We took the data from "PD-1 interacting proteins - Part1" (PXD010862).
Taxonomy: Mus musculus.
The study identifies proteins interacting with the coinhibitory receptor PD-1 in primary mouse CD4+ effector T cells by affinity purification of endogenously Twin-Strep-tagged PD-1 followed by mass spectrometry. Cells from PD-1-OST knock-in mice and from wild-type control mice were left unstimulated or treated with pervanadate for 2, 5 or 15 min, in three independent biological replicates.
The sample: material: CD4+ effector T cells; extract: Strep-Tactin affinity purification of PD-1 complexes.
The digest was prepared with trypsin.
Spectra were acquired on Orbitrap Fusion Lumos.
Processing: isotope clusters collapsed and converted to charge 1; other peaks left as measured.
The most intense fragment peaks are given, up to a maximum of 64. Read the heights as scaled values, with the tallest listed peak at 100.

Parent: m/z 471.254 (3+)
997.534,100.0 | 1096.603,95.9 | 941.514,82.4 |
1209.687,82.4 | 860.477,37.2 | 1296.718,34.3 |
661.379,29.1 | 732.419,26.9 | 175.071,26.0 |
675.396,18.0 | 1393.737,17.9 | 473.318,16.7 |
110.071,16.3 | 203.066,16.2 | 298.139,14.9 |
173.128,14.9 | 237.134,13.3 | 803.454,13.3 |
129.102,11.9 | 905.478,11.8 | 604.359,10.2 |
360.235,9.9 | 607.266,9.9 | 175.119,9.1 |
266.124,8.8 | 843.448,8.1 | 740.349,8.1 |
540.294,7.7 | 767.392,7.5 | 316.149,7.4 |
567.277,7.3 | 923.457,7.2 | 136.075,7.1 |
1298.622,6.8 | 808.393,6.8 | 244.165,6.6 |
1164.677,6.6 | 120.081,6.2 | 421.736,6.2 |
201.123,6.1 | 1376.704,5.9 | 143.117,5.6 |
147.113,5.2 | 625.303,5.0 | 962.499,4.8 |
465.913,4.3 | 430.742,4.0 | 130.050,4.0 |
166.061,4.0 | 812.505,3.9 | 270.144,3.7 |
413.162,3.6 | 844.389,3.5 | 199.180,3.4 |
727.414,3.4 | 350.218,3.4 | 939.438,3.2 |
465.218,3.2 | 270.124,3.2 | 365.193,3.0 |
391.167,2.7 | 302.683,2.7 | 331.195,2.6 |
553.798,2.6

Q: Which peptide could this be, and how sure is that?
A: DSIVHQAGMLK[Carbamidomethyl]R
Confidence: high, 90%
Close rivals: none in contention

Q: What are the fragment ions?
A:
- 110.071: imm. H
- 173.128: internal SI-CO
- 175.071: a2
- 175.119: y1
- 201.123: internal SI
- 203.066: b2
- 237.134: internal VH
- 266.124: internal HQ
- 298.139: b3-H2O
- 302.683: y4²⁺
- 316.149: b3
- 331.195: y5²⁺
- 350.218: internal IVH
- 360.235: y2
- 365.193: internal VHQ
- 430.742: y7²⁺
- 473.318: y3
- 540.294: y9-NH3²⁺
- 604.359: y4
- 661.379: y5
- 732.419: y6
- 808.393: b8
- 843.448: y7-NH3
- 860.477: y7
- 939.438: b9
- 997.534: y8
- 1096.603: y9
- 1209.687: y10
- 1296.718: y11

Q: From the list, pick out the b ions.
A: b2, b3, b8 and b9.

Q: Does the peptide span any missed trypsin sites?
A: No, none.

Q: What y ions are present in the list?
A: y1, y2, y3, y4, y5, y6, y7, y8, y9, y10 and y11.

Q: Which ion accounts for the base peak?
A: The ion observed at m/z 997.534 is y8. It represents the last 8 residues (HQAGMLKR), charge 1+.